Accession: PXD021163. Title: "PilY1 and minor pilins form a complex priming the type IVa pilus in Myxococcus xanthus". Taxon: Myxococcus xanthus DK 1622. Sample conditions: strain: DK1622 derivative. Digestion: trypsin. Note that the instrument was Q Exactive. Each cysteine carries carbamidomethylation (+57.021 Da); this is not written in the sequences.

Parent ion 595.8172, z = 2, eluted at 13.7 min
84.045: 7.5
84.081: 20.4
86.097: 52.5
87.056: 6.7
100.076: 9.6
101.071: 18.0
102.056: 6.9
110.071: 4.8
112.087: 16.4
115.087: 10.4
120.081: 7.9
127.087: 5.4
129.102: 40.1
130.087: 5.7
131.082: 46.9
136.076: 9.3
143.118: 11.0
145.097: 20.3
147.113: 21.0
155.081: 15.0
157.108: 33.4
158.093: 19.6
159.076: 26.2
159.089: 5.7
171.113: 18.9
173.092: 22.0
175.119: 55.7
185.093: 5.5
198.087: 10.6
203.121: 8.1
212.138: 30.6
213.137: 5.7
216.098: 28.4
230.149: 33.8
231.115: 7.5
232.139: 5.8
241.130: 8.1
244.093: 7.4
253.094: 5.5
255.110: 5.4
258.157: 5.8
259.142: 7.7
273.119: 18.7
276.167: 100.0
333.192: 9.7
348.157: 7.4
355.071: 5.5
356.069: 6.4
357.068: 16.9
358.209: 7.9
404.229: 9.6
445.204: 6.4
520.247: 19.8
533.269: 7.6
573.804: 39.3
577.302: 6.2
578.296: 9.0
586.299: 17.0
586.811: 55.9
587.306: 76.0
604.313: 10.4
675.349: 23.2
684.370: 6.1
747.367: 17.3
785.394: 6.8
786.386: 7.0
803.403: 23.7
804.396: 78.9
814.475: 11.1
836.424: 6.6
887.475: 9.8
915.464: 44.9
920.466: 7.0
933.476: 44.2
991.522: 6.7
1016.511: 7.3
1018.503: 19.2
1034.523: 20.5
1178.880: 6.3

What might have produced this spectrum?
- RTPAGFVGETR: 0.99

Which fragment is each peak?
mz,ion
175.119,y1
276.167,y2
836.424,y8
933.476,y9
1034.523,y10
258.157,b2
915.464,b9
1016.511,b10
157.108,y1-H2O
158.093,y1-NH3
259.142,y2-NH3
445.204,y4-NH3
747.367,y7-H2O
241.130,b2-NH3
887.475,a9
586.811,precursor-H2O++
587.306,precursor-NH3++
84.045,Imm-E-H2O
102.056,Imm-E
112.087,Imm-R-NH3
120.081,Imm-F

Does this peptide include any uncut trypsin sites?
The number of missed sites is 1: after R1.

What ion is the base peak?
m/z 276.167 is y2: the last 2 residues (TR), charge 1+.

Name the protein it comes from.
Lipoprotein (MXAN_5739, Q1D0E7), residues 105 to 115.